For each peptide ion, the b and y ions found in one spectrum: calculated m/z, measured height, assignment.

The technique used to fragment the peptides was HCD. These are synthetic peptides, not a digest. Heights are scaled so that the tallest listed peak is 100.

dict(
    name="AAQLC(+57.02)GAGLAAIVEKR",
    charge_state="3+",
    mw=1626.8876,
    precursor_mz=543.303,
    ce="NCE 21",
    peaks=[(143.081, 12.0, "b2"), (271.140, 28.0, "b3"), (303.214, 3.0, "y2"), (384.224, 11.0, "b4"), (478.798, 6.0, "y9 2+"), (514.317, 3.0, "y10 2+"), (531.325, 3.0, "y4"), (542.827, 45.0, "y11 2+"), (622.843, 87.0, "y12 2+"), (644.409, 2.0, "y5"), (679.385, 100.0, "y13 2+"), (715.446, 2.0, "y6"), (743.414, 36.0, "y14 2+"), (778.932, 1.0, "y15 2+"), (786.483, 2.0, "y7")]
)

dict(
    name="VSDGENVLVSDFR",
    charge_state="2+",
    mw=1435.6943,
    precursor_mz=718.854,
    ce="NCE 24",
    peaks=[(175.119, 4.0, "y1"), (187.108, 9.0, "b2"), (302.135, 4.0, "b3"), (322.187, 12.0, "y2"), (359.156, 3.0, "b4"), (437.214, 9.0, "y3"), (488.199, 8.0, "b5"), (524.246, 72.0, "y4"), (602.242, 15.0, "b6"), (623.315, 56.0, "y5"), (625.804, 3.0, "y11 2+"), (669.320, 9.0, "y12 2+"), (701.310, 22.0, "b7"), (736.399, 100.0, "y6"), (814.394, 14.0, "b8"), (835.467, 19.0, "y7"), (913.463, 10.0, "b9"), (949.510, 32.0, "y8"), (1000.495, 1.0, "b10"), (1078.553, 7.0, "y9"), (1135.574, 11.0, "y10"), (1250.601, 13.0, "y11"), (1337.633, 6.0, "y12")]
)

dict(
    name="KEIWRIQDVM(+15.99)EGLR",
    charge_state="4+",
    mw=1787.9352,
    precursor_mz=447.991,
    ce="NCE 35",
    peaks=[(175.119, 51.0, "y1"), (258.145, 4.0, "b2"), (279.158, 16.0, "b4 2+"), (288.203, 19.0, "y2"), (311.155, 4.0, "y5 2+"), (345.224, 67.0, "y3"), (357.208, 8.0, "b5 2+"), (371.229, 5.0, "b3"), (413.750, 7.0, "b6 2+"), (439.232, 3.0, "b10 3+"), (474.267, 70.0, "y4"), (477.780, 10.0, "b7 2+"), (535.293, 100.0, "b8 2+"), (554.287, 2.0, "y13 3+"), (557.308, 24.0, "b4"), (584.827, 26.0, "b9 2+"), (621.302, 16.0, "y5"), (658.345, 3.0, "b10 2+"), (713.409, 5.0, "b5"), (1069.579, 5.0, "b8")]
)

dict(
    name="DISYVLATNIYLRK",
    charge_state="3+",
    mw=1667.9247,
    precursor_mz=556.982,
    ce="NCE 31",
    peaks=[(147.113, 6.0, "y1"), (229.118, 36.0, "b2"), (303.214, 7.0, "y2"), (316.150, 10.0, "b3"), (403.748, 3.0, "y6 2+"), (416.298, 5.0, "y3"), (454.272, 8.0, "y7 2+"), (489.790, 15.0, "y8 2+"), (546.332, 42.0, "y9 2+"), (579.361, 22.0, "y4"), (595.866, 42.0, "y10 2+"), (677.398, 16.0, "y11 2+"), (692.445, 10.0, "y5"), (720.914, 100.0, "y12 2+"), (806.488, 19.0, "y6"), (907.536, 39.0, "y7"), (978.573, 57.0, "y8"), (1091.657, 39.0, "y9"), (1190.726, 9.0, "y10")]
)